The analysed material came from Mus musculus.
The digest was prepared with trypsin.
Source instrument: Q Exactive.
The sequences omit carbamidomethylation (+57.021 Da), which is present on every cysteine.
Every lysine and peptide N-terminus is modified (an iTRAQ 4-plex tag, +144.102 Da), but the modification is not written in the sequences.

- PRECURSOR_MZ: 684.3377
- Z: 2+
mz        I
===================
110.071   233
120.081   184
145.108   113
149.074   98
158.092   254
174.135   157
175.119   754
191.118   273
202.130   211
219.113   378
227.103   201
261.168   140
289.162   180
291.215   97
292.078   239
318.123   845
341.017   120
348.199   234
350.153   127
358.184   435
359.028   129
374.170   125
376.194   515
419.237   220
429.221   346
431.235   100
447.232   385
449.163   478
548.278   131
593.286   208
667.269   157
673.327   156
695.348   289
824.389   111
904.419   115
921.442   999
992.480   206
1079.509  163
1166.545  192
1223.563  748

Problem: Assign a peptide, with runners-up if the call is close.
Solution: GSSAPEFSQGTR
Confidence: 0.99
Other candidates: none in contention

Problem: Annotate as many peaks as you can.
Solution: [(921.442, "y8"), (175.119, "y1"), (376.194, "b3"), (358.184, "b3-H2O"), (447.232, "b4"), (429.221, "b4-H2O"), (695.348, "y6"), (158.092, "y1-NH3"), (348.199, "a3"), (419.237, "a4"), (202.130, "b1"), (992.480, "y9"), (227.103, "int. PE"), (1166.545, "y11"), (120.081, "F immonium"), (289.162, "b2"), (1079.509, "y10"), (174.135, "a1"), (673.327, "b6"), (261.168, "a2"), (548.278, "y5"), (374.170, "int. PEF"), (904.419, "y8-NH3"), (145.108, "cleaved tag"), (824.389, "y7")]

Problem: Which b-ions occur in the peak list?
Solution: b1, b2, b3, b4 and b6.

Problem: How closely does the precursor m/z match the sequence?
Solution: Error +0.7 ppm vs. calculated m/z 684.3372.

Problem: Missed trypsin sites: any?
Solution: No, none.